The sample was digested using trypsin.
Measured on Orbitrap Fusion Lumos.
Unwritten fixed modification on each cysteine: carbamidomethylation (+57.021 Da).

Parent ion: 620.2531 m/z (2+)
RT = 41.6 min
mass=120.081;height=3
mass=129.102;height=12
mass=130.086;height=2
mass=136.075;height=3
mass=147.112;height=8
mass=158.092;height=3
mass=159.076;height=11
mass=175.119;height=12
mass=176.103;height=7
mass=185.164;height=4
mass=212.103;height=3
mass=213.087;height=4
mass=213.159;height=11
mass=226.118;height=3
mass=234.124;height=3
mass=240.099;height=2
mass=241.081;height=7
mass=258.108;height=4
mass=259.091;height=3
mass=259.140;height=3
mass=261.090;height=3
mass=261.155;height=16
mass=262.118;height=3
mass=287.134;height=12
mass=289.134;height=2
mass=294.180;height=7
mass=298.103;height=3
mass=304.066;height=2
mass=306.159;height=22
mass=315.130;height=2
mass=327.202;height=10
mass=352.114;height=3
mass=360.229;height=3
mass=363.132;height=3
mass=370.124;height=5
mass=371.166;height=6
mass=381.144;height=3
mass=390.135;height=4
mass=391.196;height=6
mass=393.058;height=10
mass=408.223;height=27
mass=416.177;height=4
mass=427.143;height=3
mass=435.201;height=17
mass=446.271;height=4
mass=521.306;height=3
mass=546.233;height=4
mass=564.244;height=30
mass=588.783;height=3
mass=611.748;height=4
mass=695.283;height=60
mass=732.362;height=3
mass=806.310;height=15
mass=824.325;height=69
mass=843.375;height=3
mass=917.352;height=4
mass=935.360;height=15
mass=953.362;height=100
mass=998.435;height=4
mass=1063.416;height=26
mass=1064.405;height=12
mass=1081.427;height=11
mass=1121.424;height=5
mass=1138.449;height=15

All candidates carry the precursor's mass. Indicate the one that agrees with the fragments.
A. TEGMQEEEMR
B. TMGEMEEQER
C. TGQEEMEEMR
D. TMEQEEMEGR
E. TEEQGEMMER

C; TGQEEMEEMR.

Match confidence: 0.99
Explained peaks: y1-NH3 = 158.092 | b2 = 159.076 | y1 = 175.119 | int. QE-H2O = 240.099 | int. EE-H2O = 241.081 | int. QE = 258.108 | int. EE = 259.091 | a3 = 259.140 | int. EM = 261.090 | b3 = 287.134 | y2-NH3 = 289.134 | y2 = 306.159 | int. GQE = 315.130 | int. EEM = 390.135 | b4 = 416.177 | y3 = 435.201 | y4-H2O = 546.233 | y4 = 564.244 | y5 = 695.283 | y6-H2O = 806.310 | y6 = 824.325 | y7-H2O = 935.360 | y7 = 953.362 | y8-H2O = 1063.416 | y8-NH3 = 1064.405 | y8 = 1081.427 | y9-NH3 = 1121.424 | y9 = 1138.449